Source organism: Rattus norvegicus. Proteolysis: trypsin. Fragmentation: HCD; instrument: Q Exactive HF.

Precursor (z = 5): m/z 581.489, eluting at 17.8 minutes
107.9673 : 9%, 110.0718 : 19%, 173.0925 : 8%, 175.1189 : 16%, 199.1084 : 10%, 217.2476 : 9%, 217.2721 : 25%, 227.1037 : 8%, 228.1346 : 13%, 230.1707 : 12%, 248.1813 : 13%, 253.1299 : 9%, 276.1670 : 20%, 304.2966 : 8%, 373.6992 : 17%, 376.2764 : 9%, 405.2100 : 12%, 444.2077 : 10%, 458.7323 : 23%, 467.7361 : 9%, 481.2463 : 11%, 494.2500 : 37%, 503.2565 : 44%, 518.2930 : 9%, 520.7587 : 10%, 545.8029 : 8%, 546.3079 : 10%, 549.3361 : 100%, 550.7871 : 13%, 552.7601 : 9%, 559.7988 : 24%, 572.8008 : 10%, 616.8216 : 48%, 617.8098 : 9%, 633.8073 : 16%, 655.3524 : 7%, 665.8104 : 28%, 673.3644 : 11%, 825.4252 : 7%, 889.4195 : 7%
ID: (tmt)-HHNQSTAINLNNPESQSM(ox)HLETR
Estimated confidence: confident
Molecular formula: C116[13C]4H192N39[15N]O42S; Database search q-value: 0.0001; From protein: Eukaryotic translation initiation factor 3 subunit A (Eif3a, Q1JU68); Protein positions: 211-233; Measured neutral mass: 2902.409 Da
Ions assigned: {"110.0718": "H immonium", "173.0925": "int(TA)", "175.1189": "y1", "199.1084": "int(PE-CO)", "227.1037": "int(PE)", "228.1346": "int(IN)", "230.1707": "cleaved tag", "276.1670": "y2", "373.6992": "b4²⁺", "405.2100": "y3", "444.2077": "y11³⁺", "458.7323": "b6-H2O²⁺", "467.7361": "b6²⁺", "494.2500": "b7-H2O²⁺", "503.2565": "b7²⁺", "518.2930": "y4", "520.7587": "y9-CH4SO²⁺", "552.7601": "y9²⁺", "559.7988": "b8²⁺", "616.8216": "b9²⁺", "633.8073": "y11-CH4SO²⁺", "655.3524": "y5", "665.8104": "y11²⁺", "673.3644": "b10²⁺", "825.4252": "y7-CH4SO", "889.4195": "y7"}